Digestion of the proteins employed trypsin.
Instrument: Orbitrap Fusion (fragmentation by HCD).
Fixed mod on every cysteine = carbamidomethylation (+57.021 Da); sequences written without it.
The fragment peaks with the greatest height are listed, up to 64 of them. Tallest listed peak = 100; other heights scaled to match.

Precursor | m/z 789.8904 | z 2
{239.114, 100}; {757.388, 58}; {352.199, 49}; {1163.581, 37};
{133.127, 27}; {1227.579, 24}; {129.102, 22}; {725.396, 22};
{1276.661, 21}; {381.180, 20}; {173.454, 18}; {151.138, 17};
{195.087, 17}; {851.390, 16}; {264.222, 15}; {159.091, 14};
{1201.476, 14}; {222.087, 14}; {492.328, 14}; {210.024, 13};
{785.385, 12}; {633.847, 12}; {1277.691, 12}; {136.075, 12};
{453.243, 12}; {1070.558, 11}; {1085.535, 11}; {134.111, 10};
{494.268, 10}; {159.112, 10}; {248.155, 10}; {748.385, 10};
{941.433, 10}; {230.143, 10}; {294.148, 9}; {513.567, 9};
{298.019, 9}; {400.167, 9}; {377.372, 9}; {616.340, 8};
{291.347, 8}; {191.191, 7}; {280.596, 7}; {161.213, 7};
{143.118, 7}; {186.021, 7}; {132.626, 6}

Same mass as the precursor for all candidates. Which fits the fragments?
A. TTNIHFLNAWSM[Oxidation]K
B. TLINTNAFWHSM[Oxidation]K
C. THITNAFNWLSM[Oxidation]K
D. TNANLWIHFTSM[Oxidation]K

C (THITNAFNWLSM[Oxidation]K).

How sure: 0.99
Explained peaks: 129.10 y1-H2O, 159.09 immonium W, 239.11 b2, 294.15 y2, 352.20 b3, 381.18 y3, 453.24 b4, 494.27 y4, 616.34 y5-CH4SO, 785.39 b7, 1163.58 y10-CH4SO, 1227.58 y10, 1276.66 y11-CH4SO